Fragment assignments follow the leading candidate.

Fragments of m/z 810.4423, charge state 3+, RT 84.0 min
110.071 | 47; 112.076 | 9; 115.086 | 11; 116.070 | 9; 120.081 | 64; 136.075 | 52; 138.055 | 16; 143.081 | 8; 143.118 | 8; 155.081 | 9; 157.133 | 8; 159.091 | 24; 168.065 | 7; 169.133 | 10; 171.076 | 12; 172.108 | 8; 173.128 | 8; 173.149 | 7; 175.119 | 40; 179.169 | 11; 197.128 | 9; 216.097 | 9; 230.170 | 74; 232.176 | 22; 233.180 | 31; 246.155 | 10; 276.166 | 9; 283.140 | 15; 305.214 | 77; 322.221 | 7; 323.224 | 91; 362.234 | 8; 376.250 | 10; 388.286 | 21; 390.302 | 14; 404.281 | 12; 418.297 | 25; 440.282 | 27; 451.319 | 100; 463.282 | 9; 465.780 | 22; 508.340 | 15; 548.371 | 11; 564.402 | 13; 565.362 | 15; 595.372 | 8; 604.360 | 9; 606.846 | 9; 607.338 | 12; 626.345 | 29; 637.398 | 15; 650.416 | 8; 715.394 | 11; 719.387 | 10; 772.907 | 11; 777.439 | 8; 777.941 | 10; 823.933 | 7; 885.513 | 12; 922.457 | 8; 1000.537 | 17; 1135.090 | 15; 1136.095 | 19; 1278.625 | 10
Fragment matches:
120.081 → imm. F
136.075 → imm. Y
159.091 → imm. W
305.214 → tag ion
390.302 → a1
418.297 → b1
451.319 → y1
604.360 → b3
637.398 → y2
715.394 → b7 2+
719.387 → b4
772.907 → b8 2+
885.513 → y4
1000.537 → y5
1278.625 → y7
Candidate sequences:
#1 [TMTpro]-IADDK[TMTpro]YN[Deamidated]DTFWK[TMTpro] (confidence 0.98)
Mods: a TMTpro tag on the N-terminus, a TMTpro tag on K5, deamidation on N7 and a TMTpro tag on K12
Theoretical neutral mass: 2428.3096 Da
Precursor mass error: -1.9 ppm
Bonds covered: 8 of 11
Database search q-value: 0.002
Source protein: Endoplasmin (HSP90B1, P14625)
Location: 475-486
Protein's organism: Homo sapiens

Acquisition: Sample from Homo sapiens. For digestion, trypsin was used. Data were collected with HCD fragmentation on Orbitrap Exploris 480.